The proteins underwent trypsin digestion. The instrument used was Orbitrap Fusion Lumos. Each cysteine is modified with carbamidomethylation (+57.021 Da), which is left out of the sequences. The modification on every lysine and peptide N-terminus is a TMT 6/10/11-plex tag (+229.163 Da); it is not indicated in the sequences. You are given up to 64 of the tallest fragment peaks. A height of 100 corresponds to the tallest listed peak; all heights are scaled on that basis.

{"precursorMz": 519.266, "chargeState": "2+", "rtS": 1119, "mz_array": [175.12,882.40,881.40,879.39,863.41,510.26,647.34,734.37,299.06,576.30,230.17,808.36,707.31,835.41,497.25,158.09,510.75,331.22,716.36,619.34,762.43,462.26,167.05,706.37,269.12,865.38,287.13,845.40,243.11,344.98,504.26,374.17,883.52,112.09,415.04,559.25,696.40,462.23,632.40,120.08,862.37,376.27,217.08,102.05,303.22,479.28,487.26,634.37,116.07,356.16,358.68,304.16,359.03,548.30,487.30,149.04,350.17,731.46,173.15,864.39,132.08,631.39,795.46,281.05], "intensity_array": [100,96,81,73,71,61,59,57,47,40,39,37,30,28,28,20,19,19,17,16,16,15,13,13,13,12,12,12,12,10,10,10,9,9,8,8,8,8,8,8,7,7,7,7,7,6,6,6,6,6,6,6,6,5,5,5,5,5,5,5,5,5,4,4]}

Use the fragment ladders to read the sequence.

The precursor ion (m/z 519.266, charge 2+) has a neutral mass of 1036.517 Da.

y ladder, read from the C-terminal end, beginning with water plus a proton (19.018):
y1 175.12: +156.10 = R
y2 304.16: +129.04 = E
y4 462.23: +158.07 = possibly A + S, or G + T
y6 707.31: +245.08 = possibly M + N
From the final y ion to the whole peptide (MH+): 330.21 = T with the terminal +229.16

b series, reading in from the N-terminus, initial value a proton (1.007):
b1 331.22: +330.21 = T with the terminal +229.16
b2 462.26: +131.04 = M
b3 576.30: +114.04 = N
b4 647.34: +71.04 = A
b5 734.37: +87.03 = S
b6 863.41: +129.04 = E
Subtracting water and the last b ion from MH+: 156.10 = R

Answer: the peptide is TMNASER, with calculated mass 1036.517 Da.

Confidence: 0.99
Fragment annotation: 175.12 [y(1)] | 304.16 [y(2)] | 462.23 [y(4)] | 707.31 [y(6)] | 331.22 [b(1)] | 462.26 [b(2)] | 576.30 [b(3)] | 647.34 [b(4)] | 734.37 [b(5)] | 863.41 [b(6)] | 158.09 [y(1)-NH3] | 287.13 [y(2)-NH3] | 374.17 [y(3)-NH3] | 559.25 [y(5)-NH3] | 716.36 [b(5)-H2O] | 845.40 [b(6)-H2O] | 303.22 [a(1)] | 548.30 [a(3)] | 619.34 [a(4)] | 706.37 [a(5)] | 835.41 [a(6)] | 510.26 [precursor-H2O^2+] | 510.75 [precursor-NH3^2+] | 217.08 [int. SE] | 102.05 [Imm-E] | 112.09 [Imm-R-NH3] | 230.17 [whole tag]